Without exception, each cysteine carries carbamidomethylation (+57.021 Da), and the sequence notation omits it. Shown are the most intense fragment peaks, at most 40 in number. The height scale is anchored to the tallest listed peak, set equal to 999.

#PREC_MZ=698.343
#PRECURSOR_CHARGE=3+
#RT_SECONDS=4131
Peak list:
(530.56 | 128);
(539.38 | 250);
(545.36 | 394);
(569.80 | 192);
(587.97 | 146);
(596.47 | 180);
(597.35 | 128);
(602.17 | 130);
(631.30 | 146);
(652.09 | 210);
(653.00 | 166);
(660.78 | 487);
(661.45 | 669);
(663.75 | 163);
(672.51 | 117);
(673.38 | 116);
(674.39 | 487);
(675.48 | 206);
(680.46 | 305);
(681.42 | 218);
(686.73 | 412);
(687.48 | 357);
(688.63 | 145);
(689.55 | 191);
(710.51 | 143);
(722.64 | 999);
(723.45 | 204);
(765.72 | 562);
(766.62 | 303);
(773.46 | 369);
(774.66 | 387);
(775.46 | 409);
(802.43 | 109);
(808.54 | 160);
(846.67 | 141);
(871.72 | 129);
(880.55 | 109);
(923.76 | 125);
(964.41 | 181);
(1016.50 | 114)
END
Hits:
1) RNQGSEYELNEVEPLSTK | 99%
Modified residues: none
Intensity explained: 33%
Bond coverage: 8 of 17
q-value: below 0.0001
Taxon: Magallana gigas
Neutral mass: 2092.007 Da
Order taken from the database: R1-E6, Y7-E8, P14-S16, T17-K18
Fragment assignments: y5 = 545.36, y6 = 674.39, y7 = 773.46, y9 = 1016.50, b6 = 672.51, b8 = 964.41, b9^2 = 539.38, b10^2 = 596.47, b11^2 = 660.78, b12^2 = 710.51, b13^2 = 774.66, b16^2 = 923.76, y6+i = 675.48

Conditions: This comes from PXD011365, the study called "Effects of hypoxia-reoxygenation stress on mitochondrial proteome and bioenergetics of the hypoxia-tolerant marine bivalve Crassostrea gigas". Sample organism: Magallana gigas. Recorded for this sample: material: gill mitochondria; extract: phosphoprotein-enriched mitochondrial proteins. Peptides were produced with trypsin as the protease. Spectra were acquired by CID fragmentation. Fragments were measured at unit resolution, so match them within 0.5 m/z.